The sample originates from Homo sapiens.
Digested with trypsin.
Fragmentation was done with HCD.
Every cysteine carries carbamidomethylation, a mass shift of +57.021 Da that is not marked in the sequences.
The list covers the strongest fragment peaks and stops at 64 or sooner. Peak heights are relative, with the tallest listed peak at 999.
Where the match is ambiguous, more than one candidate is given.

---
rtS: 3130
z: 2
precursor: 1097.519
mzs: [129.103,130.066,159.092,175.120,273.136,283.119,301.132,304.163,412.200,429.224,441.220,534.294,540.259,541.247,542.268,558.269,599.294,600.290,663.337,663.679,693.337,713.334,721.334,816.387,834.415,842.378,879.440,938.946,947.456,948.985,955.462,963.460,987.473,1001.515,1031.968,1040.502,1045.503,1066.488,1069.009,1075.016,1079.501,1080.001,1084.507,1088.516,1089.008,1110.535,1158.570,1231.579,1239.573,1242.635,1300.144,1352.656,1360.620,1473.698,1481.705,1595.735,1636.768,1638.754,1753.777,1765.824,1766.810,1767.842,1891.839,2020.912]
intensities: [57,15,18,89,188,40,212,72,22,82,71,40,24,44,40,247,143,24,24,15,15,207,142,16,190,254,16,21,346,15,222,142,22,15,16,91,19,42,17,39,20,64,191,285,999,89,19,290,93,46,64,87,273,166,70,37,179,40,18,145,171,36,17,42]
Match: NWKEYLEFEIENGTHER, firm
Chemical formula: C98H140N26O32
Share of listed intensity explained: 88%
From protein: Pre-mRNA-processing factor 39 (PRPF39, Q86UA1)
Protein positions: 355-371
Precursor neutral mass: 2193.023 Da
Annotation: 159.092 [immonium W], 175.120 [y1], 273.136 [a2], 283.119 [b2-18], 301.132 [b2], 304.163 [y2], 412.200 [b3-17], 429.224 [b3], 441.220 [y3], 534.294 [int(KEYL)], 540.259 [b4-18], 541.247 [b4-17], 542.268 [y4], 558.269 [b4], 599.294 [y5], 693.337 [a5], 713.334 [y6], 721.334 [b5], 834.415 [b6], 842.378 [y7], 938.946 [y15-17(2+)], 947.456 [y15(2+)], 955.462 [y8], 963.460 [b7], 1031.968 [y16-17(2+)], 1040.502 [y16(2+)], 1066.488 [y9-18], 1084.507 [y9], 1088.516 [parent-18(2+)], 1089.008 [parent-17(2+)], 1110.535 [b8], 1231.579 [y10], 1239.573 [b9], 1352.656 [b10], 1360.620 [y11], 1473.698 [y12], 1481.705 [b11], 1595.735 [b12], 1636.768 [y13], 1765.824 [y14]